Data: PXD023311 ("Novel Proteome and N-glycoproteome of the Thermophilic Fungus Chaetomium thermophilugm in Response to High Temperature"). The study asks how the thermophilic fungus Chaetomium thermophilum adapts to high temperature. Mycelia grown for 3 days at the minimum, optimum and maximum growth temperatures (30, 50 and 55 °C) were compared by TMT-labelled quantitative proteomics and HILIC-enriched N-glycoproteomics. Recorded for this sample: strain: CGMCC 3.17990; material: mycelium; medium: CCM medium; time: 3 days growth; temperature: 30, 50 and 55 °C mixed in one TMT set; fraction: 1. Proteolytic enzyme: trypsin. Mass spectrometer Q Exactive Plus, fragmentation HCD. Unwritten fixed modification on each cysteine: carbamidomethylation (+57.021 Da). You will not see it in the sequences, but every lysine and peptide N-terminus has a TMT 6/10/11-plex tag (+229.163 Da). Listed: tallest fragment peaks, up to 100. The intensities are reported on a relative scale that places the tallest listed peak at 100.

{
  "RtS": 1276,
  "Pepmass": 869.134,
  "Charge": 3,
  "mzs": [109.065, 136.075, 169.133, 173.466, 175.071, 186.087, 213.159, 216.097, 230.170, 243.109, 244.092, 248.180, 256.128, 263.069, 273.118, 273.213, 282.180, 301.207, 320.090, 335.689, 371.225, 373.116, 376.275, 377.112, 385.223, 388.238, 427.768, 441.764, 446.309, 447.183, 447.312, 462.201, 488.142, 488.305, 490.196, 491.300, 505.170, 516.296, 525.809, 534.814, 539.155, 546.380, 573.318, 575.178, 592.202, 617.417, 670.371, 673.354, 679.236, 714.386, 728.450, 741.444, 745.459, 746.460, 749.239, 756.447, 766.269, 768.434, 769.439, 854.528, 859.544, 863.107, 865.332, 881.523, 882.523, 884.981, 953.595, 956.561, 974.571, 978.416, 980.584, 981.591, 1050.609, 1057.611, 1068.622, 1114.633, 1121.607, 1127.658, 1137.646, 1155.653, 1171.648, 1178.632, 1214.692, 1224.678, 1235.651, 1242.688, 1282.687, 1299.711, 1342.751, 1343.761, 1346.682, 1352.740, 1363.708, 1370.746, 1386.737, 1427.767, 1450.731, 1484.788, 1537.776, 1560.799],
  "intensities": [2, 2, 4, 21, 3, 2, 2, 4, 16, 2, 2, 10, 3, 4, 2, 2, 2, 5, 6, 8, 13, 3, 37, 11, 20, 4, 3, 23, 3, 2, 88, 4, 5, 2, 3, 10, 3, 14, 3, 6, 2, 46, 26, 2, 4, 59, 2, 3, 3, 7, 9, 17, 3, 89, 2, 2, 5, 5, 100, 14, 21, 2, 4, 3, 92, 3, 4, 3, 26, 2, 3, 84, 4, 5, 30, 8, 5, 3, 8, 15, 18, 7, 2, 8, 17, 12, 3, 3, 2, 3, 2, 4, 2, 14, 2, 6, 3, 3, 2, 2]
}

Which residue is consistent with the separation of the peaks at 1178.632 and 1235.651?
Observed difference: 57.019. Matching residue: glycine (G). Residue mass: 57.021.

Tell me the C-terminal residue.
It is lysine (K).

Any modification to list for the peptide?
Yes, it carries oxidation on M15.

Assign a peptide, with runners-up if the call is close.
ASQGPVIVSSSQGGM(+15.99)DIEAVAK
Confidence: very strong
Competing matches: none in contention

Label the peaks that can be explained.
175.07 internal SS, 186.09 internal QG, 213.16 internal VI, 216.10 internal SQ, 230.17 cleaved tag, 243.11 internal QGG, 263.07 internal M(+15.99)D, 273.12 internal SQG, 273.21 a1+, 301.21 b1+, 320.09 internal GM(+15.99)D, 376.28 y1+, 377.11 internal GGM(+15.99)D, 388.24 b2+, 447.31 y2+, 488.31 a3+, 516.30 b3+, 546.38 y3+, 573.32 b4+, 617.42 y4+, 670.37 b5+, 673.35 y11-H2O++, 728.45 y5-H2O+, 741.44 a6+, 746.46 y5+, 769.44 b6+, 854.53 a7+, 859.54 y6+, 882.52 b7+, 953.60 a8+, 956.56 y7-H2O+, 974.57 y7+, 981.59 b8+, 1050.61 b9-H2O+, 1057.61 y8-CH4SO+, 1068.62 b9+, 1114.63 y9-CH4SO+, 1121.61 y8+, 1127.66 a10+, 1137.65 b10-H2O+, 1155.65 b10+, 1171.65 y10-CH4SO+, 1178.63 y9+, 1214.69 a11+, 1224.68 b11-H2O+, 1235.65 y10+, 1242.69 b11+, 1299.71 y11-CH4SO+, 1342.75 a12+, 1343.76 a12+ M+1, 1346.68 y11-NH3+, 1352.74 b12-H2O+, 1363.71 y11+, 1370.75 b12+, 1386.74 y12-CH4SO+, 1427.77 b13+, 1450.73 y12+, 1484.79 b14+, 1537.78 y13+, 1560.80 y14-CH4SO+

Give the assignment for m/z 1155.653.
m/z 1155.653 is b10+: the first 10 residues (ASQGPVIVSS), charge 1+.

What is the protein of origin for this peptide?
Succinate--CoA ligase [ADP-forming] subunit beta, mitochondrial (CTHT_0005390, G0RY46, Chaetomium thermophilum), residues 603 to 624.